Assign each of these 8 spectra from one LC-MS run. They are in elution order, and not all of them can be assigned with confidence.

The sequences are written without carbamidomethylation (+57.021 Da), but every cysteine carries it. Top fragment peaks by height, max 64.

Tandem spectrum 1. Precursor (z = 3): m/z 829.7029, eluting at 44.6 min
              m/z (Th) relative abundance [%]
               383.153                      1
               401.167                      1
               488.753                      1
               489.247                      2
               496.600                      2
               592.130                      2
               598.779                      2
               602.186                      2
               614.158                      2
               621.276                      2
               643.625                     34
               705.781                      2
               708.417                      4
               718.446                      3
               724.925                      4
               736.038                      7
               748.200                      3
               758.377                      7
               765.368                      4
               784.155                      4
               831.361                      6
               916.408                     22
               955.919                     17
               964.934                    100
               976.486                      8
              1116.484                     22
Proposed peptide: ASPSSEPPAGEEGEADGERTETAGR
Probability: 0.60
Peak labels: 964.934 y19²⁺; 1116.484 y22²⁺; 916.408 y18²⁺; 955.919 y19-H2O²⁺; 976.486 y9; 488.753 y9²⁺; 401.167 int PSSE

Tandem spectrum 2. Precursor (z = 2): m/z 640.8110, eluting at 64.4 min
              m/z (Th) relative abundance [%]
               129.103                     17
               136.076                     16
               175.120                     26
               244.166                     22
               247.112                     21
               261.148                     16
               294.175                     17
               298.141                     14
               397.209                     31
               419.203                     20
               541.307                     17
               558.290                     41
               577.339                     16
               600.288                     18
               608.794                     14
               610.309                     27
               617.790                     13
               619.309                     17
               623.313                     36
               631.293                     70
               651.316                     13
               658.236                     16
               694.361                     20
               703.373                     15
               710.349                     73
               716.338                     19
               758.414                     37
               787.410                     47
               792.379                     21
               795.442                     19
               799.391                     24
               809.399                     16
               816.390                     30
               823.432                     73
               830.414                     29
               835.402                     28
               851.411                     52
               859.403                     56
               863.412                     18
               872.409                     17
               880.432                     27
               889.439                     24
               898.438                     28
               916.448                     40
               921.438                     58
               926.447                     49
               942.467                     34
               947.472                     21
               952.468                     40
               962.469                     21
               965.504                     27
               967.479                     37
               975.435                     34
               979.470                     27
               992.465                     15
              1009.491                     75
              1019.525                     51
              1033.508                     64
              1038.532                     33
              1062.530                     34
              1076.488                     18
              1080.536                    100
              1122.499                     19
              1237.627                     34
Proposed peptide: AEAGELSTEAFR
Probability: 0.99
Peak labels: 1080.536 y10; 1009.491 y9; 710.349 y6; 823.432 y7; 952.468 y8; 623.313 y5; 1062.530 y10-H2O; 175.120 y1; 992.465 y9-NH3

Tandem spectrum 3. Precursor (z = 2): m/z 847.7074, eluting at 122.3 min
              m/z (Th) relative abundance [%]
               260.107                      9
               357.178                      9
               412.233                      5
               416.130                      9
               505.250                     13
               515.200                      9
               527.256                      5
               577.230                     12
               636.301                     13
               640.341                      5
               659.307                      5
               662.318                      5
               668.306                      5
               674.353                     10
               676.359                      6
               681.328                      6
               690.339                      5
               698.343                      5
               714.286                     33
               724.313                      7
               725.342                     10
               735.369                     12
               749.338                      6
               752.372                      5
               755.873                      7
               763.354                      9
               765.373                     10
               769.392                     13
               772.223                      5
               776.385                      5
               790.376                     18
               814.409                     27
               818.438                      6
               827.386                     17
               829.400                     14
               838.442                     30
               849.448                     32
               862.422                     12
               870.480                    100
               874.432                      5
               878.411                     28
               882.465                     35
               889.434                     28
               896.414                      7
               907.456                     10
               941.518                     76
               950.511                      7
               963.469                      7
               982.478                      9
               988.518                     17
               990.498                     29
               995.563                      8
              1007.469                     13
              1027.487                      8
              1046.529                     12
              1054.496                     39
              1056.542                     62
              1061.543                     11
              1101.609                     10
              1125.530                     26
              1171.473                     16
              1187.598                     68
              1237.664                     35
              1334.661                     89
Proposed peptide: unassigned

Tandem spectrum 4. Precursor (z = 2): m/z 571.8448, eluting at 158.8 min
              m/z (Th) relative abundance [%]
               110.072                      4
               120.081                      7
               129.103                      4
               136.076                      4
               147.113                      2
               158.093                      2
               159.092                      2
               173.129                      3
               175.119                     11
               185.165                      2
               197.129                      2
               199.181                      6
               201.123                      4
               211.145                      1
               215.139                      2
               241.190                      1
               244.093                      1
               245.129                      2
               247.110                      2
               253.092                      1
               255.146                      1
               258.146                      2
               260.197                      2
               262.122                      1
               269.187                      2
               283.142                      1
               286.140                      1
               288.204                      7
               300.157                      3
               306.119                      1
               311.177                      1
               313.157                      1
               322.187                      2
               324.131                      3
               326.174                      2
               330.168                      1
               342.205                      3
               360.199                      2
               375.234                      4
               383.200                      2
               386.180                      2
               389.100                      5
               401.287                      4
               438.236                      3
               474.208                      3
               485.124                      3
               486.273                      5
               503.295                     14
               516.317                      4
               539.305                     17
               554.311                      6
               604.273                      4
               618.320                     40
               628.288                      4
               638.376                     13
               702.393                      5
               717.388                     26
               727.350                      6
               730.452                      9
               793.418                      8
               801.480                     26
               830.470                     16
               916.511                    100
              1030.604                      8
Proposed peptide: LLDALTVEIR
Probability: 0.85
Peak labels: 916.511 y8; 801.480 y7; 175.119 y1; 730.452 y6; 288.204 y2; 199.181 a2; 516.317 y4; 342.205 b3; 300.157 int LDA; 158.093 y1-NH3; 330.168 int TVE

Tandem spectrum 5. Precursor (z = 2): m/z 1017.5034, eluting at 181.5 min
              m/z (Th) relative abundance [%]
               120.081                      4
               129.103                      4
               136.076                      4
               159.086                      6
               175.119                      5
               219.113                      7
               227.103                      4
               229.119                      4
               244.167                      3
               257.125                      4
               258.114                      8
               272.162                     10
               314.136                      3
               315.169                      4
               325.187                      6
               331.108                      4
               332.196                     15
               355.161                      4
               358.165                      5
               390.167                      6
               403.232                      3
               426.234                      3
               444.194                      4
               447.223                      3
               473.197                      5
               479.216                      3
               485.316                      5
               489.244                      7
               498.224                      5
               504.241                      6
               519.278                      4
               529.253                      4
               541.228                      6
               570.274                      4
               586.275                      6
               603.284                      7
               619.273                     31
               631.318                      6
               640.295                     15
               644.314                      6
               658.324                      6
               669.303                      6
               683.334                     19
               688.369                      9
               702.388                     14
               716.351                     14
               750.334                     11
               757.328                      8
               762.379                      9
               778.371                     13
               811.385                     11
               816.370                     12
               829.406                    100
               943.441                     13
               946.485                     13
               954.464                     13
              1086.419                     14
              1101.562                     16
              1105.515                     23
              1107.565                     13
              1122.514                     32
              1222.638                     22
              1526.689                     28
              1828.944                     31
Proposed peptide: none found

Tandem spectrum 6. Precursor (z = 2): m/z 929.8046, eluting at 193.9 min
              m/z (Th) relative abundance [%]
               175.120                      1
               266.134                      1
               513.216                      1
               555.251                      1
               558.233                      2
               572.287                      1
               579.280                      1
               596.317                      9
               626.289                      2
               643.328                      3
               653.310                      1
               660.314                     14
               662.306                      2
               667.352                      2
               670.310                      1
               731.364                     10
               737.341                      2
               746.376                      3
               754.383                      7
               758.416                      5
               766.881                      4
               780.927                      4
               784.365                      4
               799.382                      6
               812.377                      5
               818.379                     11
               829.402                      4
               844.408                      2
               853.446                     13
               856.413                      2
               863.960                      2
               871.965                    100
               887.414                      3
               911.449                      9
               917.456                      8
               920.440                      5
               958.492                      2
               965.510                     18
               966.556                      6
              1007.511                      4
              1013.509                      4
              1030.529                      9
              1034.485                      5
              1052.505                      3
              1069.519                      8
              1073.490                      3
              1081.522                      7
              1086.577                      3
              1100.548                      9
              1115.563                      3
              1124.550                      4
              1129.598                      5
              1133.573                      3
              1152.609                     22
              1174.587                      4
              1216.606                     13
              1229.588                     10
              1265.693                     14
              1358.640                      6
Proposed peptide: none found

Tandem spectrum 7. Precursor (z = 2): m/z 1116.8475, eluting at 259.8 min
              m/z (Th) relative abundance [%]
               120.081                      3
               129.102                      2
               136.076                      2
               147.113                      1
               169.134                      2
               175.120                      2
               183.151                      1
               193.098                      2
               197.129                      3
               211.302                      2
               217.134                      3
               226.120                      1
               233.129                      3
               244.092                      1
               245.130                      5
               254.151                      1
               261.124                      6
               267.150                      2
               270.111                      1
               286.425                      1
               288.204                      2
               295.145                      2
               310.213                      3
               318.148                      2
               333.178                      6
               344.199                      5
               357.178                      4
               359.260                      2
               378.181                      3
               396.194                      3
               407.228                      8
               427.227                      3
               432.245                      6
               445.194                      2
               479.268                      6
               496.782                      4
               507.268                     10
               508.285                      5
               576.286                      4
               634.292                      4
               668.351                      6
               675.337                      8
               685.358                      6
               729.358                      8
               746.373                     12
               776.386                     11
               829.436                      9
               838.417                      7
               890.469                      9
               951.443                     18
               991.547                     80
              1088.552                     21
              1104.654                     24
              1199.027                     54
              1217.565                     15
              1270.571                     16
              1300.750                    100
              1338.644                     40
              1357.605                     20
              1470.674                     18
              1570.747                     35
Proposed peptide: unknown

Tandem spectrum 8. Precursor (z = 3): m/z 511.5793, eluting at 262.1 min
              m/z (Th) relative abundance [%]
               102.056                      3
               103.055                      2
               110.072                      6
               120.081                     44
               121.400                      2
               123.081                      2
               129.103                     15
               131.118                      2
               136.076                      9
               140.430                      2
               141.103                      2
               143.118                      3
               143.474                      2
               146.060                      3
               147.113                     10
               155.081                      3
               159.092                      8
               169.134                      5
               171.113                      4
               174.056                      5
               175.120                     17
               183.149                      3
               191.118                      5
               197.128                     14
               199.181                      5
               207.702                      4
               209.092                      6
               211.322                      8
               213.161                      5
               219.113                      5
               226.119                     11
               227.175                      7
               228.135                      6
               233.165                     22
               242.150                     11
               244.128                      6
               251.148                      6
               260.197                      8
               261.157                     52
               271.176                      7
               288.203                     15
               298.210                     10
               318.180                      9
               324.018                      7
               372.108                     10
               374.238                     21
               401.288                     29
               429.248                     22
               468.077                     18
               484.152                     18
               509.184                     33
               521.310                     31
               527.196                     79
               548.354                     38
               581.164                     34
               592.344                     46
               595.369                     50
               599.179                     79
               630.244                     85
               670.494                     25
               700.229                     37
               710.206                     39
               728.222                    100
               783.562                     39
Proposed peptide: unassigned

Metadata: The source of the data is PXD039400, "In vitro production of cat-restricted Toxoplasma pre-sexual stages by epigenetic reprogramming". Organisms in this study: Homo sapiens and Toxoplasma gondii RH. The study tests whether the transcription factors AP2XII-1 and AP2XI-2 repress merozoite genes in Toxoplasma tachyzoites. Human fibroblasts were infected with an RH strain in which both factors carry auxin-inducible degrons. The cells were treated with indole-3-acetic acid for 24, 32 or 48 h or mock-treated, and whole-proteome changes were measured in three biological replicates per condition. The sample: strain: RH AP2XII-1 mAID / AP2XI-2 mAID; material: infected human foreskin fibroblast cells; genotype: AP2XII-1 and AP2XI-2 conditional double knockdown (auxin-inducible degron); treatment: indole-3-acetic acid (AP2 depletion); time: 48 h; medium: DMEM with 10% fetal bovine serum. Proteolytic enzyme: trypsin. Instrument = Q Exactive HF.